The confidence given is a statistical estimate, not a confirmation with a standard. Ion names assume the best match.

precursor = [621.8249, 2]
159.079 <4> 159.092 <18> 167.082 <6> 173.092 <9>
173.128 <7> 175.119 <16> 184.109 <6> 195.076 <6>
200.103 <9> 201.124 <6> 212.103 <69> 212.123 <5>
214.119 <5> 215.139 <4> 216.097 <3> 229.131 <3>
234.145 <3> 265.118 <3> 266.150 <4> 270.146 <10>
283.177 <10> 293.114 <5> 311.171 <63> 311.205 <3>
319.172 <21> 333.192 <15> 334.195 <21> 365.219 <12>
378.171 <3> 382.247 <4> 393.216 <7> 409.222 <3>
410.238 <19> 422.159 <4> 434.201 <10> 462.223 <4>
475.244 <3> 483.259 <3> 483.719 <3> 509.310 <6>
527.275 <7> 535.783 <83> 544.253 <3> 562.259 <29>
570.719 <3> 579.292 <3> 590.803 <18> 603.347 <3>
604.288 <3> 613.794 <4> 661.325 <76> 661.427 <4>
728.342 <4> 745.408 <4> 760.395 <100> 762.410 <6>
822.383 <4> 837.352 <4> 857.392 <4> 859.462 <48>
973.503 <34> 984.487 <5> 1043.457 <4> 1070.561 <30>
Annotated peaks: 175.12 y1 +R | 319.17 y3 +GS | 434.20 y4 +D | 562.26 y5 +Q | 661.33 y6 +V | 760.40 y7 +V | 859.46 y8 +V | 973.50 y9 +N | 1070.56 y10 +P | 535.78 y10++ | 173.09 b2 +TA | 270.15 b3 +P | 483.26 b5 +NV | 544.25 y5-H2O | 527.28 y10-NH3++ | 184.11 int PN-CO | 212.10 int PN | 214.12 int NV | 311.17 int PNV | 410.24 int PNVV | 509.31 int PNVVV
Top hit: TAPNVVVQDGSR
ID confidence: almost certain
Molecular formula: C51H87N17O19; Calculated mass: 1241.6364 Da; Error: -0.9 ppm; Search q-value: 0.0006; Observed mass: 1241.635 Da

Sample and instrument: Sample organism: Nicotiana benthamiana. Experimental condition: material: leaf; treatment: biotin labelling; time: 2 h; extract: streptavidin enrichment of biotinylated proteins. The protein sample was treated with trypsin for digestion. Tandem mass spectra were obtained on Q Exactive by means of HCD fragmentation.